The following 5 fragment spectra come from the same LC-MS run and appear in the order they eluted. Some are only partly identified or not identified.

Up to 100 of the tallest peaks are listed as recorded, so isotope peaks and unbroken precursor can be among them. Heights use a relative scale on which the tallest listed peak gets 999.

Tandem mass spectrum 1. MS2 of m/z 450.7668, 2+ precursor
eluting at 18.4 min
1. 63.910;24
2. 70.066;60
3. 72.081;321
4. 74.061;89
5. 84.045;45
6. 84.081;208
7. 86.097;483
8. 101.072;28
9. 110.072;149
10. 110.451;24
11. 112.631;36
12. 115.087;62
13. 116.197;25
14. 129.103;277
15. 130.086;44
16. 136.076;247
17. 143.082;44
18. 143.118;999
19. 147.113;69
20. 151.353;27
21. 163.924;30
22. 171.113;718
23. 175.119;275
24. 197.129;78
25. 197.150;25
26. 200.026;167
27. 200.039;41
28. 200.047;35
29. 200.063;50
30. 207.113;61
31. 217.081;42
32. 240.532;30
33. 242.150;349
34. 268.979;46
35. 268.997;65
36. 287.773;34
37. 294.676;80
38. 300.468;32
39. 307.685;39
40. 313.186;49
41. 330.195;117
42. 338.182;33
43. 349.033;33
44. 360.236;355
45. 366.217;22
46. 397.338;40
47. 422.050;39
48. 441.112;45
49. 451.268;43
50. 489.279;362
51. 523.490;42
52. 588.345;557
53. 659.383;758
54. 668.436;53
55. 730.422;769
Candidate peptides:
- GLAAVEK(cam)R [75%]
Fragment assignments:
143.12	a2+
730.42	y6+
659.38	y5+
171.11	b2+
588.35	y4+
86.10	immonium L/I
489.28	y3+
360.24	y2+
242.15	b3+
72.08	immonium V
175.12	y1+
330.20	y5++
294.68	y4++
115.09	int(AA-CO)
313.19	b4+
84.05	immonium E-H2O
143.08	int(AA)

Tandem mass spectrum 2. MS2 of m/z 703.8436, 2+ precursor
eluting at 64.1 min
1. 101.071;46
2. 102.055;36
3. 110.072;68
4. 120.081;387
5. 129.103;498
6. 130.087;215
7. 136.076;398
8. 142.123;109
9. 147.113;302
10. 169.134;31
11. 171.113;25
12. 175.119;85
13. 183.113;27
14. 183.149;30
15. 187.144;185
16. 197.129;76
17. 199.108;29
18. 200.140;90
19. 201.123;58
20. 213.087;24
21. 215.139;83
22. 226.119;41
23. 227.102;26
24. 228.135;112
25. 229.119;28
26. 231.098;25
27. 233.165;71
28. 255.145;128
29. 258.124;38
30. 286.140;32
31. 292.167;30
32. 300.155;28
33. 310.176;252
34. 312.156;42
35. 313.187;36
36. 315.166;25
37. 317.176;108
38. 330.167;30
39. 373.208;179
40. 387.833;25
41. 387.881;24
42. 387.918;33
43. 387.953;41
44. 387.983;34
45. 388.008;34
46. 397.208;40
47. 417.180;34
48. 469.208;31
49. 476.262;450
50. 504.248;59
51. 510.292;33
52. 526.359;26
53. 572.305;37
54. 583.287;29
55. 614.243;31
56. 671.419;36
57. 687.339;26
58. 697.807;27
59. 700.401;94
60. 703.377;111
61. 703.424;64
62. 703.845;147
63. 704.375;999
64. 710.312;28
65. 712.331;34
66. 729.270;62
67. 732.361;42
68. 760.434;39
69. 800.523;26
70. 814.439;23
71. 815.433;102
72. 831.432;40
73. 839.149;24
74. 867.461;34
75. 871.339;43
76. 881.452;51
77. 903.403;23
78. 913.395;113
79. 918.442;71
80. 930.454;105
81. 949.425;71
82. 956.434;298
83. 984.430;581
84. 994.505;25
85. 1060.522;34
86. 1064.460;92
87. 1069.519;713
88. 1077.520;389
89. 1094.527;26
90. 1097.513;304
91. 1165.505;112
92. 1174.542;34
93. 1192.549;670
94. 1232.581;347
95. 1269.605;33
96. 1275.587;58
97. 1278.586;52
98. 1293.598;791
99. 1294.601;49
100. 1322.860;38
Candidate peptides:
- ITDFDDLAAIYK with a sodium ion in place of a proton (+21.982 Da); the site is not settled [90%]
Source protein: Cytoplasmic filament protein A (cfpA, Q9RR47)
Fragment assignments:
1293.60	y11+
1069.52	a10+
1192.55	y10+
984.43	b9+
129.10	y1-H2O+
136.08	immonium Y
1077.52	y9+
120.08	immonium F
1097.51	b10+
147.11	y1+
956.43	a9+
310.18	y2+
130.09	y1-NH3+
187.14	a2+
703.85	parent++
913.40	b8+
930.45	y8+
815.43	y7+
215.14	b2+
197.13	b2-H2O+
729.27	b6+
1275.59	y11-H2O+
1294.60	y11+ M+1
312.16	b3-H2O+
1174.54	y10-H2O+
292.17	y2-H2O+
330.17	b3+

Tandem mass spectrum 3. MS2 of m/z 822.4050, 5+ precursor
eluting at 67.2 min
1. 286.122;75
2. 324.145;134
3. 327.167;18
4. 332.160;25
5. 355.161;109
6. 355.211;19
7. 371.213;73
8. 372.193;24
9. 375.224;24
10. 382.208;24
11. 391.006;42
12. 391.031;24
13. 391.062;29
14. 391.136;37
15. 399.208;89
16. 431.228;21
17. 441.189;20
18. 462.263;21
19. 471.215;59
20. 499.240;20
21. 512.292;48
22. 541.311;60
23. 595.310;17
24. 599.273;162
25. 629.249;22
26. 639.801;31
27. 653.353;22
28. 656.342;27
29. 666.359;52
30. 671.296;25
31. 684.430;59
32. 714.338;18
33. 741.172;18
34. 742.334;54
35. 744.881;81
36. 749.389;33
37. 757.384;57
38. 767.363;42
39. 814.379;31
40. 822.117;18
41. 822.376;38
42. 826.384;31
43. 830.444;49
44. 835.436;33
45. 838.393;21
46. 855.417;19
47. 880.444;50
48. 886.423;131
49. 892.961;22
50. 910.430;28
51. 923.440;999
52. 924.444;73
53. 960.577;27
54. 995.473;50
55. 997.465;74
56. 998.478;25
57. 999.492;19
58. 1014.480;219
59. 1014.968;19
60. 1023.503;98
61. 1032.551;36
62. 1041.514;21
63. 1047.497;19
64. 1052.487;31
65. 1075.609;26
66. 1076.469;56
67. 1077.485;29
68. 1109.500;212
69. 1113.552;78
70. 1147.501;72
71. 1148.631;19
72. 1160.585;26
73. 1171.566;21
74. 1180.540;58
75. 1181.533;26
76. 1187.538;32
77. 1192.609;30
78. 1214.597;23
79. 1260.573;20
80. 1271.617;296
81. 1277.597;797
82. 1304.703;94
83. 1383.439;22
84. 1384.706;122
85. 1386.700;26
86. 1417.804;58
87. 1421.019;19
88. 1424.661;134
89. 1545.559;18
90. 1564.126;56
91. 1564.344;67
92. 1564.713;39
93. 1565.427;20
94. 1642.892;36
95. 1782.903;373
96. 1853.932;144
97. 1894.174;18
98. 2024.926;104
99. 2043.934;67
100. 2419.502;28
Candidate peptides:
- WHFQPALDC(cam)EGKPFSVGSPIAPGMIIGTVQETDSVAHK picked at isotope +1 [99%]
Chemical formula: C184H280N48O55S2 | Source protein: V-type ATP synthase alpha chain (atpA, A0A0B7GUZ0) | Stretches of unproven order: W1-H2, P5-A6, C9-G11, K12-S18, P22-M24, S34-V35, A36-K38
Fragment assignments:
1782.90	y17+
1271.62	y12+
1014.48	y9+
599.27	b4+
1853.93	y18+
324.15	b2+
886.42	y8+
1384.71	y13+
399.21	int(PGMI)
1113.55	y10+
286.12	int(PGM)
997.47	y9-NH3+
2043.93	b18+
541.31	y5+
471.22	b3+
757.38	y7+
880.44	b7+
995.47	b8+
512.29	int(PGMII)
767.36	b6+
1032.55	y20++
749.39	y14++
656.34	y6+
671.30	b11++
332.16	int(PFS)
1214.60	y11+
431.23	int(PFSV)
499.24	y9-NH3++
355.21	y3+
714.34	b19+++

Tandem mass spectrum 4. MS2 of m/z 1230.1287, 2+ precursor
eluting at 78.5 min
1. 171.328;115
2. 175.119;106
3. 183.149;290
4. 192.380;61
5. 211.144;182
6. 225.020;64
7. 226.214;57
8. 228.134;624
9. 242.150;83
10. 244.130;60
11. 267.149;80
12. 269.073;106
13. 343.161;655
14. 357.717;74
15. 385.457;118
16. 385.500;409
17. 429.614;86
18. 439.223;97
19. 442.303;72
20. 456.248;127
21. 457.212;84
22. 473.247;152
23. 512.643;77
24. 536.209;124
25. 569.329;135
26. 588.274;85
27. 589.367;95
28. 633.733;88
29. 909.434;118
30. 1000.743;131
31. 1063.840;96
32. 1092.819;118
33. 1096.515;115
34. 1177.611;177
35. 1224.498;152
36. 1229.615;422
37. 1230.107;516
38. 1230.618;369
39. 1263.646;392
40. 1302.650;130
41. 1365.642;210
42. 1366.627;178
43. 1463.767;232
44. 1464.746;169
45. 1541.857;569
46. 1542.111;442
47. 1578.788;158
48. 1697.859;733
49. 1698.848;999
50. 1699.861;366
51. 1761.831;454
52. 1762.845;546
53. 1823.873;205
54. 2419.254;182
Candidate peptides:
- NLDILQPGEIFGEM(ox)AILDNSPR picked at isotope +1 [85%]
Chemical formula: C107H172N28O36S | Stretches of unproven order: N1-L2, P7-I10, F11-L17, N19-P21
Fragment assignments:
1698.85	y16-CH4SO+ M+1
1697.86	y16-CH4SO+
343.16	b3+
228.13	b2+
1762.85	y16+ M+1
1230.11	parent++ M+1
1761.83	y16+
1229.62	parent++
1230.62	parent++ M+2
1699.86	y16-CH4SO+ M+2
1365.64	y12+
473.25	y4+
569.33	b5+
456.25	b4+
175.12	y1+
439.22	b4-NH3+
588.27	y5+

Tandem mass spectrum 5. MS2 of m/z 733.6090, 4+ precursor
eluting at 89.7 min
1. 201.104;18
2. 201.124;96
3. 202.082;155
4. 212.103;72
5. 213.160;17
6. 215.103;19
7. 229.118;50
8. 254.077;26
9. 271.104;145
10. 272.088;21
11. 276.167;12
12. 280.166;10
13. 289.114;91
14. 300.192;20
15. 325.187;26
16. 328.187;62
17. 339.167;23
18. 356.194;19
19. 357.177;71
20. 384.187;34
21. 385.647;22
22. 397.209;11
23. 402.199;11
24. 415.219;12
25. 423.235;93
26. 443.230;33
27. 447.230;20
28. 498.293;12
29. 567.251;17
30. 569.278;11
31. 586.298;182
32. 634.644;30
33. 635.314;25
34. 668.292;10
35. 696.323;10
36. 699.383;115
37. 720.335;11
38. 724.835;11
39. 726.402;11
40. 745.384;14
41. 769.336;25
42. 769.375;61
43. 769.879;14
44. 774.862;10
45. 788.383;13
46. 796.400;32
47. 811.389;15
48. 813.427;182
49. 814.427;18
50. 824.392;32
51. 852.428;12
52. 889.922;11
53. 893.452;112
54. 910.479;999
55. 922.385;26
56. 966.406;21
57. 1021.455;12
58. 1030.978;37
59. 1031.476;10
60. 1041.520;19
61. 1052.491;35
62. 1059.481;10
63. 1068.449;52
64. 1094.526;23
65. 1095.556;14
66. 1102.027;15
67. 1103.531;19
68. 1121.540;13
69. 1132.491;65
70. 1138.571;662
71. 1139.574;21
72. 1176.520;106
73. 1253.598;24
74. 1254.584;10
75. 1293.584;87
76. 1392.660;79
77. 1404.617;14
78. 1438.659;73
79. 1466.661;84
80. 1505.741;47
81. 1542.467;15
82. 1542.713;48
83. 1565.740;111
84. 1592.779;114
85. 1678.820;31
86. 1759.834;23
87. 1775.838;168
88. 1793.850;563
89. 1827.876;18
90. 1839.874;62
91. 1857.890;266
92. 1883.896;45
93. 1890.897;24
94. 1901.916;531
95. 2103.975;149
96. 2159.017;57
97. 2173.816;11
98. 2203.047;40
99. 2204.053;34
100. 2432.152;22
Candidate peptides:
- SNSLDDLVSDPSTLVLDPMPNLYFTR with a sodium ion in place of a proton (+21.982 Da); the site is not settled [90%]
Source protein: Arginine deiminase (arcA, A0AAE6IX00)
Fragment assignments:
910.48	y7+
1138.57	y9+
1793.85	b17+
586.30	y4+
813.43	y6+
1775.84	b17-H2O+
202.08	b2+
271.10	b3-H2O+
699.38	y5+
893.45	y7-NH3+
1565.74	b15+
201.12	int(SL)
423.24	y3+
289.11	b3+
1466.66	b14+
1438.66	a14+
212.10	int(PN)
328.19	int(DLV)
1068.45	b10+
229.12	int(DL)
384.19	b4-H2O+
796.40	y6-NH3+
1678.82	b16+
325.19	int(PNL)
1890.90	b18+
1253.60	y10+
1139.57	y9+ M+1
272.09	b3-NH3+
300.19	int(LVS)
447.23	y7-NH3++
1041.52	y8+
814.43	y6+ M+1
213.16	int(LV)
1121.54	y9-NH3+
276.17	y2+
415.22	int(DLVS)
498.29	int(PSTLV)
569.28	y4-NH3+
402.20	b4+

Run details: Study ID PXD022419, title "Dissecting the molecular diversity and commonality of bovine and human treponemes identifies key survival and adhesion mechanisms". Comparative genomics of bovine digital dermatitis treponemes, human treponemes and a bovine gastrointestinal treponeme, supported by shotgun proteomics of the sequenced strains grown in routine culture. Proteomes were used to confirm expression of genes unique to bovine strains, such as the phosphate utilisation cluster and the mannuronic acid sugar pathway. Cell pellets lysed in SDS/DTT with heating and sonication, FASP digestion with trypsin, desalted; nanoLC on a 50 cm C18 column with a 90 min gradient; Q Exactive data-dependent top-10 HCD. Sample details: organism: Treponema phagedenis; material: cell pellet. Proteins were proteolysed with trypsin. The peptides were measured on Q Exactive.